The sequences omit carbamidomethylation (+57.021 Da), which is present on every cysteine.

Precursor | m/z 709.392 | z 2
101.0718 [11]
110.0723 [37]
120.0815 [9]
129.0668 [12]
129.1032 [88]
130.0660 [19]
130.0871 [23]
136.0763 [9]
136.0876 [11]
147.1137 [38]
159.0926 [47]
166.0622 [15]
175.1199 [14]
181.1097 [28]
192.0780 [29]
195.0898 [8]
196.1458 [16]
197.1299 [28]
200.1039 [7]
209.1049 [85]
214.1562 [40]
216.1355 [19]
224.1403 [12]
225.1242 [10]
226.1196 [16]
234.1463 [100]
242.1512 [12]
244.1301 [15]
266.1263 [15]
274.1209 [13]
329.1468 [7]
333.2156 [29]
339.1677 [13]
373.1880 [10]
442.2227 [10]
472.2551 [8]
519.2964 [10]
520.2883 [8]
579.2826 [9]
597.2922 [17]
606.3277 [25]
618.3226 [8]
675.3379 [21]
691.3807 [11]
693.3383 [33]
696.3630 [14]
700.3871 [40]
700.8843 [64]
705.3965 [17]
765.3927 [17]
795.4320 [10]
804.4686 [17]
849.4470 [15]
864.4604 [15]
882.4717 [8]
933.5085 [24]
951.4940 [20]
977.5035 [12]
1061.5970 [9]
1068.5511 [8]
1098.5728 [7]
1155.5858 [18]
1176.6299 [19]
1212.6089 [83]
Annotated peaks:
| m/z | ion |
|---|---|
| 147.1137 | y1 +K |
| 234.1463 | y2 +S |
| 333.2156 | y3 +V |
| 519.2964 | y4 +W |
| 606.3277 | y5 +S |
| 705.3965 | y6 +V |
| 804.4686 | y7 +V |
| 933.5085 | y8 +E |
| 1061.5970 | y9 +K |
| 1176.6299 | y10 +D |
| 242.1512 | b2 +QL |
| 129.1032 | y1-H2O |
| 130.0871 | y1-NH3 |
| 216.1355 | y2-H2O |
| 224.1403 | b2-H2O |
| 225.1242 | b2-NH3 |
| 339.1677 | b3-H2O |
| 597.2922 | b5-NH3 |
| 696.3630 | b6-NH3 |
| 795.4320 | b7-NH3 |
| 1068.5511 | b9-NH3 |
| 101.0718 | a1 |
| 214.1562 | a2 |
| 700.3871 | precursor-H2O(2+) |
| 700.8843 | precursor-NH3(2+) |
| 244.1301 | int. DK |
| 274.1209 | int. SW |
| 373.1880 | int. VSW |
| 472.2551 | int. VVSW |
| 159.0926 | imm(W) |
Candidate sequences:
1. QLDKEVVSWVSK: 99%
Modified residues: none
Monoisotopic mass: 1416.7613 Da
Share of listed intensity explained: 54%
Bond coverage: 10 of 11
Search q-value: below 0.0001
Measured neutral mass: 1416.769 Da

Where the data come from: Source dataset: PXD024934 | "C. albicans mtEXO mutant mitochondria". The analysed material came from Candida albicans. Conditions of this sample: material: isolated mitochondria; extract: FASP trypsin digest. The enzyme used for digestion was trypsin. The spectra come from LTQ Orbitrap Elite, and fragmentation was by HCD.